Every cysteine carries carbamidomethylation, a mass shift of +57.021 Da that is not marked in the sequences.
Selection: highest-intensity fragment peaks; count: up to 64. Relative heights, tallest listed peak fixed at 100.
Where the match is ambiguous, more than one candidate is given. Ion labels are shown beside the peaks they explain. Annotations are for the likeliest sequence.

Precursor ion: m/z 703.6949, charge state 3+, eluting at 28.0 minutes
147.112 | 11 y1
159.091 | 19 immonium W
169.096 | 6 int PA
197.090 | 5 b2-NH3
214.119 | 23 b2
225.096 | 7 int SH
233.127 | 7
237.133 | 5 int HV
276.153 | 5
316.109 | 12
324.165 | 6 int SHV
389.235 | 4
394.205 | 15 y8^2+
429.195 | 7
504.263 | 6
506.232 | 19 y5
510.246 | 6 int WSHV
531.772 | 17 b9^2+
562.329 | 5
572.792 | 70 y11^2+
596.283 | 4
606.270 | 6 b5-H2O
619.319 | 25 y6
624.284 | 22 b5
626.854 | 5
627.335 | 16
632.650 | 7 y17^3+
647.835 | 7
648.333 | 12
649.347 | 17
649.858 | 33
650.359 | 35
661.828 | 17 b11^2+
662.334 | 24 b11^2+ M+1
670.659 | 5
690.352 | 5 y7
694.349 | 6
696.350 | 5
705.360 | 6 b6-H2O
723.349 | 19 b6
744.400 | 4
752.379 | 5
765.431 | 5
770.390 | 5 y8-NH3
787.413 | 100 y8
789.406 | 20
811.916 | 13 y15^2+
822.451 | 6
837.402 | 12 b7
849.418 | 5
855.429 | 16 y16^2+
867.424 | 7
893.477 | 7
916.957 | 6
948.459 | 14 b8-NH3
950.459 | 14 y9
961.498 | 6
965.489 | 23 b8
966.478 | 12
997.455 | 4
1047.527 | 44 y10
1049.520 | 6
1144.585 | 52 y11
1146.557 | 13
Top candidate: VNWSHVNKPPYPALGGNMK, almost certain, 99%
Mods: none; Monoisotopic mass: 2108.0626 Da; Mass error: +0.1 ppm; Cleavages seen: 14 of 18; Precursor neutral mass: 2108.063 Da

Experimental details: Source species: Homo sapiens. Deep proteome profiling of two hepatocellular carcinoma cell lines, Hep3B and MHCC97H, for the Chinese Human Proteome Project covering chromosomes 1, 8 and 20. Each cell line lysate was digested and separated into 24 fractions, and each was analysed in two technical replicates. Conditions of this sample: run type: fraction series; strain: Hep3B; material: cells; health: hepatocellular carcinoma; method: Q Exactive, data-dependent LC-MS/MS; fraction: fraction 14. The peptide ions were fragmented by HCD.